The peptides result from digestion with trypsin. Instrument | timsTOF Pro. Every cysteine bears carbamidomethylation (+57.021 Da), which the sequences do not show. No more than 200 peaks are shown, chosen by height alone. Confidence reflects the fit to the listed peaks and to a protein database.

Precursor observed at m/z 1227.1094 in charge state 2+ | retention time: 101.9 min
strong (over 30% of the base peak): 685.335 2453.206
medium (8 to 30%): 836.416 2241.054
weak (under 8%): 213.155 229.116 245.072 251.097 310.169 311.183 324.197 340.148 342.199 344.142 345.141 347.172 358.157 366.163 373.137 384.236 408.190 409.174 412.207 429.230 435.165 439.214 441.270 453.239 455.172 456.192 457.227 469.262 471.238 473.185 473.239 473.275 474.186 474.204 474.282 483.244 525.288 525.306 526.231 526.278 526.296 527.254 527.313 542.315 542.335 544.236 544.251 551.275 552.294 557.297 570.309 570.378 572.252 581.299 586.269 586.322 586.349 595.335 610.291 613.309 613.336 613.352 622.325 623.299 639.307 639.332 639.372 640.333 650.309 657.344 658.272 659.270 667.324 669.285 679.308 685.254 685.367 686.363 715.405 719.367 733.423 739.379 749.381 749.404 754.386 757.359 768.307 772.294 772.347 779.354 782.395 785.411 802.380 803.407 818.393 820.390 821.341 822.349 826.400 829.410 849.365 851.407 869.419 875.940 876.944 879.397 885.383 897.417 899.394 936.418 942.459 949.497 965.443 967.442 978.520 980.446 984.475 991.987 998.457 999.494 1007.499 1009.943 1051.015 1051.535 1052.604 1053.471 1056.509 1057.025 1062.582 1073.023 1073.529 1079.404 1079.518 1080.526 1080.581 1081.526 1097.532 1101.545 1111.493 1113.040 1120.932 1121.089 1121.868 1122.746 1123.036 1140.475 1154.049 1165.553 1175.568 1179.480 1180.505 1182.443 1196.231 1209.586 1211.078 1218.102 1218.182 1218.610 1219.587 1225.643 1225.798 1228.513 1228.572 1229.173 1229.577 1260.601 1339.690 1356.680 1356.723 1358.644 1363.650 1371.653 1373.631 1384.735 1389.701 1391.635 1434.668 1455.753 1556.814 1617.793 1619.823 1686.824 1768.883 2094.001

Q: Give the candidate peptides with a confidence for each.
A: LVEDLDPDTVMYLISYIYYK - 0.99

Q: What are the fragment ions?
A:
213.155,b(2)
229.116,internal VE
310.169,y(2)
340.148,internal EDL-H2O
342.199,b(3)
344.142,internal VED
358.157,internal EDL
408.190,internal MYL
429.230,a(4)
439.214,b(4)-H2O
457.227,b(4)
473.185,internal EDLD
473.239,y(3)
474.186,internal EDLD 13C
542.315,a(5)
552.294,b(5)-H2O
570.309,b(5)
586.322,y(4)
657.344,a(6)
667.324,b(6)-H2O
685.335,b(6)
719.367,y(11)-H2O 2+
749.381,y(5)
782.395,b(7)
818.393,y(6)-H2O
836.416,y(6)
869.419,a(8)
875.940,y(14)-H2O 2+
879.397,b(8)-H2O
897.417,b(8)
942.459,y(15) 2+
949.497,y(7)
980.446,b(9)-H2O
998.457,b(9)
1056.509,y(17) 2+
1062.582,y(8)
1079.518,b(10)-H2O
1080.526,b(10)-H2O 13C
1081.526,b(10)-H2O 13C2
1097.532,b(10)
1218.102,prec-H2O 2+
1218.610,prec-H2O 2+ 13C
1356.680,y(10)
1373.631,b(12)-H2O
1391.635,b(12)
1455.753,y(11)
1556.814,y(12)
1617.793,b(14)
1686.824,b(15)-H2O
1768.883,y(14)
2094.001,y(17)-H2O
2241.054,y(18)
2453.206,prec

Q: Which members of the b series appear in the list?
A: b2, b3, b4, b5, b6, b7, b8, b9, b10, b12 and b14.